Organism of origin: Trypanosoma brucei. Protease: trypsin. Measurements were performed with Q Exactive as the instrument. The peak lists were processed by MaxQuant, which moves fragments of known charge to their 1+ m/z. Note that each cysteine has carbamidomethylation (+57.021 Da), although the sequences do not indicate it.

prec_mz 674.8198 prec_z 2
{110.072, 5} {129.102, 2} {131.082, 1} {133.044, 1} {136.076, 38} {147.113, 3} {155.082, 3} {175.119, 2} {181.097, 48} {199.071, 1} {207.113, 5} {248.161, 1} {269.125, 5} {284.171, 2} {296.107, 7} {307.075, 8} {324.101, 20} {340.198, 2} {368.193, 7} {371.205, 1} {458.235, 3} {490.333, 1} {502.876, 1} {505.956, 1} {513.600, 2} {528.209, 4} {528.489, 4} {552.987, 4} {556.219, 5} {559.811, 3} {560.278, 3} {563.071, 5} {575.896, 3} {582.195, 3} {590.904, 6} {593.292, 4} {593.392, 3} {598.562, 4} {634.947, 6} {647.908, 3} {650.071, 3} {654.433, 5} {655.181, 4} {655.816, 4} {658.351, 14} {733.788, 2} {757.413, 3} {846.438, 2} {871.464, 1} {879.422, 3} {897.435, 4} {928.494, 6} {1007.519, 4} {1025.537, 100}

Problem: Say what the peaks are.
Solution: 147.113 is y1 +K; 284.171 is y2 +H; 371.205 is y3 +S; 458.235 is y4 +S; 658.351 is y6 +VT; 757.413 is y7 +V; 871.464 is y8 +N; 1025.537 is y10 +PG; 593.292 is y11 2+ +C; 324.101 is b2 +YC; 129.102 is y1-H2O; 1007.519 is y10-H2O; 296.107 is a2; 155.082 is internal-PG; 269.125 is internal-PGN; 368.193 is internal-PGNV; 110.072 is imm H; 133.044 is imm C(cam); 136.076 is imm Y

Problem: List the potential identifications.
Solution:
- YCPGNVVTSSHK | 99%